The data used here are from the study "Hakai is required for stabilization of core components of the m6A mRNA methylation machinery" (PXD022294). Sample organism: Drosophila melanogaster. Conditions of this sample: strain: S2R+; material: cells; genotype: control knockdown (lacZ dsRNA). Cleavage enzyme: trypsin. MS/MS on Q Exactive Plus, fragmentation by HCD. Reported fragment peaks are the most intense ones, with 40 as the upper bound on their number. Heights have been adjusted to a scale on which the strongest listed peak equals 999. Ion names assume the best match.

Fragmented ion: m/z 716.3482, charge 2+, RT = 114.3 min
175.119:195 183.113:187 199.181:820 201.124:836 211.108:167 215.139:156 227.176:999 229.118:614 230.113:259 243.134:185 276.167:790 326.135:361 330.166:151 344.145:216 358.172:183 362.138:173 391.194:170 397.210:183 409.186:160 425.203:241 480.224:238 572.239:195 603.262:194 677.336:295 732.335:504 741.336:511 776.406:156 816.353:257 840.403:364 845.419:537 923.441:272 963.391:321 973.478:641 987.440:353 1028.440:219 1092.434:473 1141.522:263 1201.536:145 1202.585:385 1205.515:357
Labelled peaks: 175.119 -> y_1 | 276.167 -> y_2 | 391.194 -> y_3 | 732.335 -> y_5 | 845.419 -> y_6 | 973.478 -> y_7 | 1202.585 -> y_9 | 229.118 -> b_2 | 330.166 -> b_3 | 211.108 -> b_2-H2O | 201.124 -> a_2 | 358.172 -> int TQQ
Rank 1: VETQQLC(+125.05)LDTR at M+1 (90%)
PTMs: N-ethylmaleimide on C7; Monoisotopic mass: 1429.6871 Da; Matched intensity: 38%; Backbone bonds with an ion: 8 of 10; Observed mass: 1430.682 Da (M+1 peak); Order not fixed by the main ion series: V1-E2, C7-L8
Likely also present: EVDVM(+15.99)VNFASM(+15.99)R/2 at m/z 715.33, with 344.145 -> b_3 | 409.186 -> y_3 | 480.224 -> y_4 | 741.336 -> y_6 | 840.403 -> y_7 | 987.440 -> y_8 | 1201.536 -> y_10